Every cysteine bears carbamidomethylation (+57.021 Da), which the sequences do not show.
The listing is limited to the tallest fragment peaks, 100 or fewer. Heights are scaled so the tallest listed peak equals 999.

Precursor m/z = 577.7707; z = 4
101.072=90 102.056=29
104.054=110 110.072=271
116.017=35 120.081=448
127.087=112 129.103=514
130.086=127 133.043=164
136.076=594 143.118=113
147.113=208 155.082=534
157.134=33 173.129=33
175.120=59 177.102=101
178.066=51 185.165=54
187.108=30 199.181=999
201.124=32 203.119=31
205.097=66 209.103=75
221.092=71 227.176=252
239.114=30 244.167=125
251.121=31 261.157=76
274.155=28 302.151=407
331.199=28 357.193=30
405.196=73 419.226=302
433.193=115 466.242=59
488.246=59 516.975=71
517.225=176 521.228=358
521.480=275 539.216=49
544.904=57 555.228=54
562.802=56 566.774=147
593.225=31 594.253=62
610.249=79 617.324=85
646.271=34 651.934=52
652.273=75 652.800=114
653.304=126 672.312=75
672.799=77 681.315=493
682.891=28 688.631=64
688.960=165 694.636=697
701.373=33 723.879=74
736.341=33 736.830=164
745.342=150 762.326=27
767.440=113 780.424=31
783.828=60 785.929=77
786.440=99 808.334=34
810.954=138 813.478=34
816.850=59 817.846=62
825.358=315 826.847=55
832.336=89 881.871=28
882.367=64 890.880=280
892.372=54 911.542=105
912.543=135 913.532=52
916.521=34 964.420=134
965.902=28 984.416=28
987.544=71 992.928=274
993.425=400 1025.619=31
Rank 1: IIPGFMCQGGDFTRHNGTGDK
ID confidence: confident
Error: +0.5 ppm; Share of listed intensity explained: 66%; Protein match: Peptidyl-prolyl cis-trans isomerase A-like 4A (PPIAL4A, Q9Y536); Location: 56-76; Protein's organism: Homo sapiens
Assignments: 101.07 [imm Q], 104.05 [imm M], 110.07 [imm H], 120.08 [imm F], 127.09 [int. PG-CO], 129.10 [y1-H2O], 130.09 [y1-NH3], 133.04 [imm C(cam)], 147.11 [y1], 155.08 [int. PG], 177.10 [int. GF-CO], 199.18 [a2], 205.10 [int. GF], 227.18 [b2], 302.15 [int. PGF], 433.19 [int. PGFM], 521.23 [y19^4], 521.48 [y19^4 13C], 566.77 [y10^2], 593.23 [int. PGFMC], 594.25 [y16^3], 652.80 [y12^2], 653.30 [y12^2 13C], 672.31 [y13-H2O^2], 672.80 [y13-NH3^2], 681.32 [y13^2], 694.64 [y19^3], 736.34 [y14-H2O^2], 736.83 [y14-NH3^2], 745.34 [y14^2], 816.85 [y15-NH3^2], 825.36 [y15^2], 881.87 [y16-H2O^2], 882.37 [y16-NH3^2], 890.88 [y16^2], 964.42 [y17^2], 984.42 [y18-NH3^2], 992.93 [y18^2], 993.43 [y18^2 13C]

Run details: Organism(s): Homo sapiens. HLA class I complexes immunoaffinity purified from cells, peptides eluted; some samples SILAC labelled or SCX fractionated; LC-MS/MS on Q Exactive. Fragmentation was carried out by HCD.